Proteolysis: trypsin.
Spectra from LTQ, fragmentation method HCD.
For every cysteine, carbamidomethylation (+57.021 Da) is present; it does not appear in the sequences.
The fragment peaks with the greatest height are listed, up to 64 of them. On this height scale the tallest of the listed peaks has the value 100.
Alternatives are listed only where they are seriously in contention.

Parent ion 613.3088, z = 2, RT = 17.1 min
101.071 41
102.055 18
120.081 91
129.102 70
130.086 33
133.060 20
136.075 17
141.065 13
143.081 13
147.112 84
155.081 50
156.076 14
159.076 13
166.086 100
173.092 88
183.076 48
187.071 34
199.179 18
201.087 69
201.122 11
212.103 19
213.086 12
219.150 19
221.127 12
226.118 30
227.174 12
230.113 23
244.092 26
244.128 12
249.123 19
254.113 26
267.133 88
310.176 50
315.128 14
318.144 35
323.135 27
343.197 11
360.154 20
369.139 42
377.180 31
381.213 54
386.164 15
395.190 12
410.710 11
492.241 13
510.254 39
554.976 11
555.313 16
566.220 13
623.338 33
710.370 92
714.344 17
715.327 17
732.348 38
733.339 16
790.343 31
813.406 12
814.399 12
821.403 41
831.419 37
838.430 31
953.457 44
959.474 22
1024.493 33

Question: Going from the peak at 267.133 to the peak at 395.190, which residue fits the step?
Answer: Taking the difference yields 128.057, in agreement with glutamine (Q), residue mass 128.059.

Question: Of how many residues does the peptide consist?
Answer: Residue count: 11.

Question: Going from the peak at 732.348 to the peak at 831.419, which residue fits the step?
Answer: Measured gap 99.071 versus residue mass 99.068: a match to valine (V).

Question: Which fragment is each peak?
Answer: 166.086 = y1, 120.081 = F immonium, 267.133 = y2, 101.071 = Q immonium, 732.348 = b7, 831.419 = b8, 377.180 = y3-H2O, 226.118 = b2-H2O, 959.474 = b9, 249.123 = y2-H2O, 714.344 = b7-H2O, 715.327 = b7-NH3, 395.190 = y3, 813.406 = b8-H2O, 244.128 = b2, 343.197 = b3

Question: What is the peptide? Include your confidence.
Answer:
1. KDVSSNTVQTF, firm, 99%

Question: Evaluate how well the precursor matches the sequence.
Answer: Error +3.6 ppm vs. calculated m/z 613.3066.

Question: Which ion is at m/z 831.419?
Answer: It is b8 at m/z 831.419: the first 8 residues (KDVSSNTV), charge 1+.

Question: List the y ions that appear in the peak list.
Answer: y1, y2 and y3.